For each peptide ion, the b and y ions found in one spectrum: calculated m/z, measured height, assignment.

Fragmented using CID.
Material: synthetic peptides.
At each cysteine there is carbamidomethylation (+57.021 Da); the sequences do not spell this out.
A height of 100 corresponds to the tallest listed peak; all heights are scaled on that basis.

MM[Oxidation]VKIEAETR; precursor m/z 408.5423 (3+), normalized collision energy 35
    175.119,13 "y1"
    203.108,1 "y3^2"
    238.627,4 "y4^2"
    276.167,34 "y2"
    279.083,15 "b2"
    303.148,32 "y5^2"
    310.169,4 "b5^2"
    359.690,22 "y6^2"
    374.690,9 "b6^2"
    378.152,12 "b3"
    405.209,1 "y3"
    410.209,1 "b7^2"
    423.738,13 "y7^2"
    473.272,93 "y8^2"
    474.730,15 "b8^2"
    476.246,36 "y4"
    506.247,11 "b4"
    525.254,1 "b9^2"
    546.790,100 "y9^2"
    605.289,17 "y5"
    619.331,5 "b5"
    718.373,16 "y6"
    748.373,2 "b6"
    819.410,1 "b7"
    846.468,1 "y7"
    945.536,1 "y8"
    948.453,1 "b8"

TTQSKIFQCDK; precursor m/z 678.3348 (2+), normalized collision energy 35
    203.103,2 "b2"
    262.140,8 "y2"
    330.190,1 "b6^2"
    331.161,5 "b3"
    349.152,1 "y5^2"
    418.193,11 "b4"
    422.170,34 "y3"
    469.742,3 "y7^2"
    513.258,9 "y8^2"
    546.288,15 "b5"
    547.769,5 "b9^2"
    550.229,24 "y4"
    577.287,44 "y9^2"
    605.282,11 "b10^2"
    627.811,38 "y10^2"
    659.372,40 "b6"
    697.297,98 "y5"
    806.441,21 "b7"
    810.381,100 "y6"
    934.499,16 "b8"
    938.476,31 "y7"
    1025.508,63 "y8"
    1094.530,8 "b9"
    1153.567,17 "y9"
    1209.557,29 "b10"
    1254.615,1 "y10"

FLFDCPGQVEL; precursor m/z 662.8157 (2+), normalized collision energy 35
    261.145,26 "y2"
    261.160,26 "b2"
    360.213,24 "y3"
    408.228,13 "b3"
    488.271,8 "y4"
    523.255,42 "b4"
    545.293,12 "y5"
    642.346,100 "y6"
    683.286,88 "b5"
    780.339,8 "b6"
    802.376,39 "y7"
    837.360,9 "b7"
    917.403,12 "y8"
    965.419,51 "b8"
    1064.472,88 "y9"
    1064.487,88 "b9"
    1177.556,6 "y10"
    1193.530,30 "b10"